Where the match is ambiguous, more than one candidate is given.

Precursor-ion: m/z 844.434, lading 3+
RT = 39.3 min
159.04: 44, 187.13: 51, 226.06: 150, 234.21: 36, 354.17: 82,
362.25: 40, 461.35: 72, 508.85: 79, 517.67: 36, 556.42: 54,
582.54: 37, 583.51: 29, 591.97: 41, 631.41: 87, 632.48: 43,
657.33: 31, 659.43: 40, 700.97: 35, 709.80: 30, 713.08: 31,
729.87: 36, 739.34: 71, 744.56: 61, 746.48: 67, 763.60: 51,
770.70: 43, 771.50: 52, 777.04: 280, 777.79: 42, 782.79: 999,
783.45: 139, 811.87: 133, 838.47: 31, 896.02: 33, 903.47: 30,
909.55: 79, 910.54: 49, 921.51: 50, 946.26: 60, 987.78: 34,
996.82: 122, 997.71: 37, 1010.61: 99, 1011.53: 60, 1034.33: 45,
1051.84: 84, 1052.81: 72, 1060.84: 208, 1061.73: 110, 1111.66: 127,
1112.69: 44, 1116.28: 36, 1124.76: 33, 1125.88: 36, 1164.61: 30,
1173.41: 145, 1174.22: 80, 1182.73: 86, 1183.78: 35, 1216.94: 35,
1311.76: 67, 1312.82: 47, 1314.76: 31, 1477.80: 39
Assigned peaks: 187.13 is b2, 234.21 is y2, 362.25 is y3, 461.35 is y4, 591.97 is y11++, 631.41 is y6, 632.48 is y6 M+1, 713.08 is y13++, 746.48 is y7, 763.60 is y14++, 782.79 is y21+++, 811.87 is b15++ or y22+++, 909.55 is y8, 910.54 is y8 M+1, 946.26 is y17++, 996.82 is y18++, 1010.61 is y9, 1011.53 is y9 M+1, 1051.84 is y19-H2O++, 1060.84 is y19++, 1111.66 is y10, 1112.69 is y10 M+1, 1124.76 is y20++, 1173.41 is y21++, 1182.73 is y11, 1183.78 is y11 M+1, 1311.76 is y12, 1312.82 is y12 M+1
Peptide call: VSPQQTTTYTLEATTYDGIVKSK
Posterior probability: 0.99
PTMs: none | Bonds covered: 17 of 22 | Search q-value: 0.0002 | Precursor neutral mass: 2530.280 Da | Order taken from the database: V1-S2, T7-Y9, G18-I19, S22-K23

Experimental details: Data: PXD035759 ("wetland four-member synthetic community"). Recorded for this sample: organism: Ruminiclostridium cellulolyticum + Desulfovibrio vulgaris + Methanospirillum hungatei + Methanosaeta concilii; strain: H10 + Hildenborough + JF-1 + GP6; material: cells (quad-culture cell pellet); medium: modified VM medium with 10 g/L cellulose. Digested with trypsin. Fragment spectra were generated by HCD and measured on LTQ Orbitrap Elite. Fragment m/z values are accurate only to about 0.5.